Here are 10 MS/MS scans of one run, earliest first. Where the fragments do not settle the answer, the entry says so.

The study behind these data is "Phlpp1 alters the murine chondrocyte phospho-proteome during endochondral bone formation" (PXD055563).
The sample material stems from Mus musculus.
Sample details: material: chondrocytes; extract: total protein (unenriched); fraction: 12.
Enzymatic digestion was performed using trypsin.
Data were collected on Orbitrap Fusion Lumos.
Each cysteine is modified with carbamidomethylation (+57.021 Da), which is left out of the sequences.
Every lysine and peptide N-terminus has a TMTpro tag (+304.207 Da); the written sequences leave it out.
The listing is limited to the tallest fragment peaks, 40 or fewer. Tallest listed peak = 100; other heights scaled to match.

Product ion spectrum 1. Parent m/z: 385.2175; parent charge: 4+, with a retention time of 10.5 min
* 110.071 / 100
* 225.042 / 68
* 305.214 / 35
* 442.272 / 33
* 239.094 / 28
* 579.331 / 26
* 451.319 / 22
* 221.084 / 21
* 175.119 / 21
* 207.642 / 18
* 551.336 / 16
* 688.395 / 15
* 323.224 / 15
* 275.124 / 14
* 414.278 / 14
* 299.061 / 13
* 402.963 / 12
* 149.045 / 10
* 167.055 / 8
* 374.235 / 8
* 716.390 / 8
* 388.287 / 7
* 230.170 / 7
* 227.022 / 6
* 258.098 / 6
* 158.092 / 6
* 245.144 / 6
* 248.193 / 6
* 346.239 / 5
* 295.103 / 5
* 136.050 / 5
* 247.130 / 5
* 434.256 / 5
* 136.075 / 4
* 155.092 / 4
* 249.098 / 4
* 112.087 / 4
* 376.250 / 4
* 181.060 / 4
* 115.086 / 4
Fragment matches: 451.319 y1 | 442.272 b1 | 579.331 b2 | 716.390 b3 | 414.278 a1 | 551.336 a2 | 688.395 a3 | 110.071 H immonium | 305.214 intact tag
Likeliest peptide: HHHQNEK
ID confidence: probable, 95%
Modified residues: only the fixed ones
Protein: Sodium bicarbonate cotransporter 3 (Slc4a7, Q8BTY2)
Precursor neutral mass: 1536.841 Da

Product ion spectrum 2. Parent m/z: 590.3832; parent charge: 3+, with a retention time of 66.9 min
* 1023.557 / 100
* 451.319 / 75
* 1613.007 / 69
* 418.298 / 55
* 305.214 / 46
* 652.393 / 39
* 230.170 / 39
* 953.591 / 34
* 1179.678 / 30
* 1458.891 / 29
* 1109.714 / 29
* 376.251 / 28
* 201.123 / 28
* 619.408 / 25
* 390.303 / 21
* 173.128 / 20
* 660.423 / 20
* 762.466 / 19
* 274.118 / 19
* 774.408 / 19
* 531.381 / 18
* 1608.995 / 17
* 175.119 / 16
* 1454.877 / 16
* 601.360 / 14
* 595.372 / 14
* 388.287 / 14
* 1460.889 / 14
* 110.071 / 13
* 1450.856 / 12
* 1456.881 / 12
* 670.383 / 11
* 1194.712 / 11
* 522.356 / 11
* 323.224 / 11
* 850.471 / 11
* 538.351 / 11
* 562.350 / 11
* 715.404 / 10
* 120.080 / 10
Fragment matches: 451.319 y1 | 1109.714 y4 | 418.298 b1 | 531.381 b2 | 660.423 b3 | 390.303 a1 | 305.214 intact tag
Likeliest peptide: LIEPEKK
ID confidence: favoured, 65%
Other contenders: LLEPEKK (outside chance, 25%)
Mass alone cannot separate the I and L versions.
Precursor neutral mass: 1768.128 Da

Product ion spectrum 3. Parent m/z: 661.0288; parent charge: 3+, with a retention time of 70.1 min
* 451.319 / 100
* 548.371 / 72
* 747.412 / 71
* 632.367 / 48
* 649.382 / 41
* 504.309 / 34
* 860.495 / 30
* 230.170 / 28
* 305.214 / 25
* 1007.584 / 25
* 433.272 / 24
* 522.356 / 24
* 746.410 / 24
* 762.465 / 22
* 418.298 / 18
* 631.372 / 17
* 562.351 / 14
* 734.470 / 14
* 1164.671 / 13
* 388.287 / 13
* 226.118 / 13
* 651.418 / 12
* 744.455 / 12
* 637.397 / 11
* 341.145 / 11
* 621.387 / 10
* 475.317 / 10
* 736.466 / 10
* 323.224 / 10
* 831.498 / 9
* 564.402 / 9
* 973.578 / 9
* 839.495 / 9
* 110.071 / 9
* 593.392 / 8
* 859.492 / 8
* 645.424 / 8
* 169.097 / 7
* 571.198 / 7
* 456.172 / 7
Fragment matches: 451.319 y1 | 548.371 y2 | 418.298 b1 | 475.317 b2 | 562.351 b3 | 649.382 b4 | 762.465 b5 | 747.412 y4-NH3 | 631.372 b4-H2O | 744.455 b5-H2O | 621.387 a4 | 734.470 a5 | 226.118 int. PQ | 341.145 int. PQD | 456.172 int. PQDD | 571.198 int. PQDDD | 305.214 intact tag
Likeliest peptide: LGSSLPQDDDTPK
ID confidence: secure, 99%
Modified residues: only the fixed ones
Protein: Transforming acidic coiled-coil-containing protein 2 (Tacc2, Q9JJG0)
Precursor neutral mass: 1980.065 Da
Probable co-eluting peptide: GAAQNIIPASTGAAK (3+, m/z 660.06): 433.272 b2 | 504.309 b3 | 522.356 y2 | 593.392 y3 | 632.367 b4 | 746.410 b5 | 859.492 b6

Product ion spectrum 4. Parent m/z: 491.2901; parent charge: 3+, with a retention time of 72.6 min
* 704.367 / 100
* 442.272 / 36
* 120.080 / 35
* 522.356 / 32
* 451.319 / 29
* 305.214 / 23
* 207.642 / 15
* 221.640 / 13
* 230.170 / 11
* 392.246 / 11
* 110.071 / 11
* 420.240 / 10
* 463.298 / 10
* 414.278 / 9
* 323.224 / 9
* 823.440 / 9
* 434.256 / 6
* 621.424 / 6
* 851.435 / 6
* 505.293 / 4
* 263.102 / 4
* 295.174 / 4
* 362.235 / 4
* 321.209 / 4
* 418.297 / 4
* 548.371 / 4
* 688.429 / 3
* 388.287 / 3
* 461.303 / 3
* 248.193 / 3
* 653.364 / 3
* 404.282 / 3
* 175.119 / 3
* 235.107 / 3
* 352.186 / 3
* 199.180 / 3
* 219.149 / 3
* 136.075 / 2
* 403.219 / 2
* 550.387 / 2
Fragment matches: 451.319 y1 | 522.356 y2 | 621.424 y3 | 442.272 b1 | 221.640 b1^2 | 295.174 b2^2 | 704.367 b3 | 851.435 b4 | 414.278 a1 | 823.440 a4 | 235.107 int. FD-CO | 263.102 int. FD | 110.071 H immonium | 120.080 F immonium | 305.214 intact tag
Likeliest peptide: HFDFVAK
ID confidence: secure, 99%
Modified residues: only the fixed ones
Protein: cGMP-inhibited 3',5'-cyclic phosphodiesterase 3A (Pde3a, Q9Z0X4)
Precursor neutral mass: 1470.848 Da

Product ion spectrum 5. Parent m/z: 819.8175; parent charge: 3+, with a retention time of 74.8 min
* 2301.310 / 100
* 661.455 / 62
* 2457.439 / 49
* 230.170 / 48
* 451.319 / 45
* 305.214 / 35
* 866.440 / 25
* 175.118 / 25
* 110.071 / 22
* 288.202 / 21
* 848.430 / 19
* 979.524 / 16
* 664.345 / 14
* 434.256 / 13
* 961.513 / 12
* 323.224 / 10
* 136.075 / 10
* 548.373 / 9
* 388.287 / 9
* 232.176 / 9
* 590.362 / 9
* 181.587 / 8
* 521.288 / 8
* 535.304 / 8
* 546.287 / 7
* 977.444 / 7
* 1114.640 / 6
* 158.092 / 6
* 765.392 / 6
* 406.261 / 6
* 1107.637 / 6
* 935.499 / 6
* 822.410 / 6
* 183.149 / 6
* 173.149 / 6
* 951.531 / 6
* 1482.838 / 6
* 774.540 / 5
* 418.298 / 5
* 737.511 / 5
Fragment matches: 175.118 y1 | 288.202 y2 | 546.287 y4 | 1107.637 y6 | 737.511 b1 | 158.092 y1-NH3 | 2457.439 p | 305.214 intact tag
Likeliest peptide: KLEELEKEEELR
ID confidence: probable, 90%
Modified residues: only the fixed ones
Protein: GTP-binding protein 4 (Gtpbp4, Q99ME9)
Precursor neutral mass: 2456.431 Da
Probable co-eluting peptide: ETETTLPIK (2+, m/z 820.49): 451.319 y1 | 535.304 b2 | 661.455 y3 | 664.345 b3 | 765.392 b4 | 774.540 y4 | 866.440 b5 | 979.524 b6

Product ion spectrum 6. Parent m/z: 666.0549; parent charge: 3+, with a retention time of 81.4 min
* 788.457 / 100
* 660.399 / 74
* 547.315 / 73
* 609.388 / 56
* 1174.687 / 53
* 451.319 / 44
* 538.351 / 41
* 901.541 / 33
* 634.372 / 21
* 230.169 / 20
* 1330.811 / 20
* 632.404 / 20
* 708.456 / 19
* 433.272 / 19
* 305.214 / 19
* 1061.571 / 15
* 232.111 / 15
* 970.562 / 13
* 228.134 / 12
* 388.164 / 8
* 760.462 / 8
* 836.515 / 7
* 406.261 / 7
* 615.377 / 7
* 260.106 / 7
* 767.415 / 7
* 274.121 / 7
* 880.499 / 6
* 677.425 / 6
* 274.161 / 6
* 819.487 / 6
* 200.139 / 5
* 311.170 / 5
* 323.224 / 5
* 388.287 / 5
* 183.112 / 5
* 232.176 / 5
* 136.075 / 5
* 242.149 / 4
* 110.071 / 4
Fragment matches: 451.319 y1 | 538.351 y2 | 609.388 y3 | 708.456 y4 | 836.515 y5 | 433.272 b1 | 547.315 b2 | 660.399 b3 | 788.457 b4 | 901.541 b5 | 1061.571 b6 | 819.487 y5-NH3 | 632.404 a3 | 760.462 a4 | 200.139 int. NL-CO | 228.134 int. NL | 232.111 int. CV-CO | 242.149 int. LQ | 260.106 int. CV | 274.121 int. IC | 388.164 int. CVQ | 305.214 intact tag
Likeliest peptide: QNLQICVQVASK
ID confidence: secure, 99%
Modified residues: only the fixed ones
Precursor neutral mass: 1995.143 Da

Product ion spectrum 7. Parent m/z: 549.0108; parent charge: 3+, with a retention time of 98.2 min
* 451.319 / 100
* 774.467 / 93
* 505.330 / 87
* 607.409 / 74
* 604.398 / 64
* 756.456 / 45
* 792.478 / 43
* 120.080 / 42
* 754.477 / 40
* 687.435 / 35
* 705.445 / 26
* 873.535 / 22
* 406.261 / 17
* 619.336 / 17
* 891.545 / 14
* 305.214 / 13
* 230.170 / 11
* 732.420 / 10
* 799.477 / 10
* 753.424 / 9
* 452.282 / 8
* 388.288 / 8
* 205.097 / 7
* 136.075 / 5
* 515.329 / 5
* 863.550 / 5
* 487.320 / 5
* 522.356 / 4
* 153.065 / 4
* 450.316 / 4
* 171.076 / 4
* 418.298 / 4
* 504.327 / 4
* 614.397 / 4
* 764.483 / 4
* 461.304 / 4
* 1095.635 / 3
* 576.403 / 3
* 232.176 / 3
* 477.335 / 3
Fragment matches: 451.319 y1 | 607.409 y3 | 754.477 y4 | 406.261 b1 | 505.330 b2 | 604.398 b3 | 705.445 b4 | 792.478 b5 | 891.545 b6 | 1095.635 b8 | 487.320 b2-H2O | 687.435 b4-H2O | 774.467 b5-H2O | 873.535 b6-H2O | 477.335 a2 | 576.403 a3 | 764.483 a5 | 863.550 a6 | 205.097 int. FG | 120.080 F immonium | 305.214 intact tag
Likeliest peptide: TVVTSVFGVK
ID confidence: secure, 99%
Modified residues: only the fixed ones
Protein: Isoleucine--tRNA ligase, cytoplasmic (Iars1, Q8BU30)
Precursor neutral mass: 1644.011 Da

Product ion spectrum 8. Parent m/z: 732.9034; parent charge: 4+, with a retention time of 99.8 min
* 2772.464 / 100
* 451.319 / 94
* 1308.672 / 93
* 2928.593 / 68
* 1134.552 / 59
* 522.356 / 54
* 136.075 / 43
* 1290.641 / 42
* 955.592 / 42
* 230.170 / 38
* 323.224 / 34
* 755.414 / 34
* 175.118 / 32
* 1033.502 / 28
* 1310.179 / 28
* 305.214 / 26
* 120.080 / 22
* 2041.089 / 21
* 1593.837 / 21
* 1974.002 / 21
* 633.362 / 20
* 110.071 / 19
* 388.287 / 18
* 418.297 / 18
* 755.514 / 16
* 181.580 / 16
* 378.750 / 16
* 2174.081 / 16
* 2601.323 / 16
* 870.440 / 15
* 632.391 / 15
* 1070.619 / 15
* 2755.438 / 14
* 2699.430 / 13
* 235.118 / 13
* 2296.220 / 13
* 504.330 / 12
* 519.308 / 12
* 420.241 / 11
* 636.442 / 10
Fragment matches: 175.118 y1 | 755.514 y6 | 955.592 y8 | 1070.619 y9 | 2296.220 y17 | 633.362 b3 | 1974.002 b12 | 2174.081 b14 | 2928.593 p | 136.075 Y immonium | 305.214 intact tag
Likeliest peptide: GRDPTSESYKEDAELLLQIR
ID confidence: probable, 90%
Modified residues: only the fixed ones
Protein: SUMO-activating enzyme subunit 1 (Sae1, Q9R1T2)
Precursor neutral mass: 2927.584 Da

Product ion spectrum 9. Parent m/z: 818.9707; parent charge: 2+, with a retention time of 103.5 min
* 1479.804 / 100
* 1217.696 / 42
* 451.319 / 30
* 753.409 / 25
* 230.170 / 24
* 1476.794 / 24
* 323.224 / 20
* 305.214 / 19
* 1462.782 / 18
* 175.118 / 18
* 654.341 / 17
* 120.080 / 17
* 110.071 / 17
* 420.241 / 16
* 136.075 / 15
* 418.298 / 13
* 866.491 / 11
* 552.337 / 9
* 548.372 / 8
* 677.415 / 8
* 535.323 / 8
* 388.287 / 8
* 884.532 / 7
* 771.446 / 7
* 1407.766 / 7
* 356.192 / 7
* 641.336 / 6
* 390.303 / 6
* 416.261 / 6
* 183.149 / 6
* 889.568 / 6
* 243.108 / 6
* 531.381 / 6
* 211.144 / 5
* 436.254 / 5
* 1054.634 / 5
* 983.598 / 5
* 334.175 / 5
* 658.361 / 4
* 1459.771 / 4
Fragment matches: 175.118 y1 | 416.261 y4 | 658.361 y6 | 771.446 y7 | 884.532 y8 | 983.598 y9 | 1054.634 y10 | 1217.696 y11 | 420.241 b1 | 654.341 b3 | 753.409 b4 | 866.491 b5 | 641.336 y6-NH3 | 334.175 int. YAV | 356.192 int. LNQ | 136.075 Y immonium | 305.214 intact tag
Likeliest peptide: DYAVILNQLGAR
ID confidence: secure, 99%
Modified residues: only the fixed ones
Protein: Cullin-7 (Cul7, Q8VE73)
Precursor neutral mass: 1635.927 Da

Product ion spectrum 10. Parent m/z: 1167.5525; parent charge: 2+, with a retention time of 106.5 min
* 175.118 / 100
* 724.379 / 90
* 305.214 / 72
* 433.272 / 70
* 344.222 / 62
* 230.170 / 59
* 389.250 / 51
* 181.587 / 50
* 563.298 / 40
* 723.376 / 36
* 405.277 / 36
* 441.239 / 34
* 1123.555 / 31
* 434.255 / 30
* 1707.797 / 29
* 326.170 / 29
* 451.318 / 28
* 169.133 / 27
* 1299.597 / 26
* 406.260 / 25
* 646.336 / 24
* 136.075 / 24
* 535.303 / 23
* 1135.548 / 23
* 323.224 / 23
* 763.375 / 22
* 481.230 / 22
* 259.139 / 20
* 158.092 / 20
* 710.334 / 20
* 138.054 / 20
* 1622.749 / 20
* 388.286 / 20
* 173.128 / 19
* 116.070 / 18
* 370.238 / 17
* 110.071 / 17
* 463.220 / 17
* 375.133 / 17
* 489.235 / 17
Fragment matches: 175.118 y1 | 389.250 y3 | 763.375 y6 | 1299.597 y10 | 434.255 b1 | 563.298 b2 | 710.334 b3 | 158.092 y1-NH3 | 259.139 y2-NH3 | 1707.797 y14-CH4SO | 646.336 b3-CH4SO | 406.260 a1 | 535.303 a2 | 1135.548 p-CH4SO^2 | 326.170 int. PVE | 375.133 int. MQD | 489.235 int. PVEY | 136.075 Y immonium | 305.214 intact tag
Likeliest peptide: EEM(ox)PVEYMLEMQDITR
ID confidence: probable, 90%
Modified residues: oxidation on M3
Protein: Beta-hexosaminidase subunit alpha (Hexa, P29416)
Precursor neutral mass: 2333.090 Da